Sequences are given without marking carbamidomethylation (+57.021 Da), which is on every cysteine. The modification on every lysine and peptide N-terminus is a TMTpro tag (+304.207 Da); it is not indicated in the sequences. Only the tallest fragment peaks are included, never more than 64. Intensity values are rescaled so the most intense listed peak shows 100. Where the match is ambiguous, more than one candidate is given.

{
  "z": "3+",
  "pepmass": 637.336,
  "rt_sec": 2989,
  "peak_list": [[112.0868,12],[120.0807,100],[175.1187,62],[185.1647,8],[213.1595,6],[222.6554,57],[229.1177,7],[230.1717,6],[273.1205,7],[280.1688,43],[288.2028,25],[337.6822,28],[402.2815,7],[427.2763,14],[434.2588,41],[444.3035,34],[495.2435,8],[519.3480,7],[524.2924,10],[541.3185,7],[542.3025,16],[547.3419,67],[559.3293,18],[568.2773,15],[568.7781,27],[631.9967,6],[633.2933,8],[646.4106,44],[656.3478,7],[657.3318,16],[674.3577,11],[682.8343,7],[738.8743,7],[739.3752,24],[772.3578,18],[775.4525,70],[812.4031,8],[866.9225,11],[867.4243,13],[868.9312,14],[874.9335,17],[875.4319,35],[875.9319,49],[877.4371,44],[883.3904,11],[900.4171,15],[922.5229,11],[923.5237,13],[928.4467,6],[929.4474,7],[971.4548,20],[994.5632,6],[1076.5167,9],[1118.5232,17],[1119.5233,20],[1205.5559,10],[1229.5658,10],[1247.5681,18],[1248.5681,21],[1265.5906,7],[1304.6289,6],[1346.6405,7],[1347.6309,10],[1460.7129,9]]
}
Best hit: ELVEFAQDDDRLR
Confidence: almost certain
Mods: only the fixed ones
Formula: C76[13C]7H133N21[15N]2O28
Explained intensity: 69%
Bond coverage: 10 of 12
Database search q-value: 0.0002
Source protein: Clathrin interactor 1 (CLINT1, Q14677)
Position in protein: 134-146
Organism: Homo sapiens
Order not shown by the fragments: A6-D8
Peaks accounted for: 175.1187 is y1 +R | 288.2028 is y2 +L | 444.3035 is y3 +R | 222.6554 is y3(2+) | 559.3293 is y4 +D | 280.1688 is y4(2+) | 674.3577 is y5 +D | 337.6822 is y5(2+) | 568.2773 is y9(2+) | 738.8743 is y12(2+) +LVE | 434.2588 is b1 +E | 547.3419 is b2 +L | 646.4106 is b3 +V | 775.4525 is b4 +E | 922.5229 is b5 +F | 427.2763 is y3-NH3 | 541.3185 is y4-H2O | 542.3025 is y4-NH3 | 656.3478 is y5-H2O | 657.3318 is y5-NH3 | 772.3578 is y6-NH3 | 900.4171 is y7-NH3 | 971.4548 is y8-NH3 | 1118.5232 is y9-NH3 | 1247.5681 is y10-NH3 | 1346.6405 is y11-NH3 | 519.3480 is a2 | 185.1647 is int LV-CO | 213.1595 is int LV | 229.1177 is int VE | 112.0868 is immonium R-NH3 | 120.0807 is immonium F | 923.5237 is b5+i | 1119.5233 is y9-NH3+i | 1248.5681 is y10-NH3+i

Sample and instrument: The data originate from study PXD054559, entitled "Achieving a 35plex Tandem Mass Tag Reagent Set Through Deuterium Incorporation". Species: Homo sapiens. The enzyme used for digestion was trypsin. Peptide fragmentation: HCD.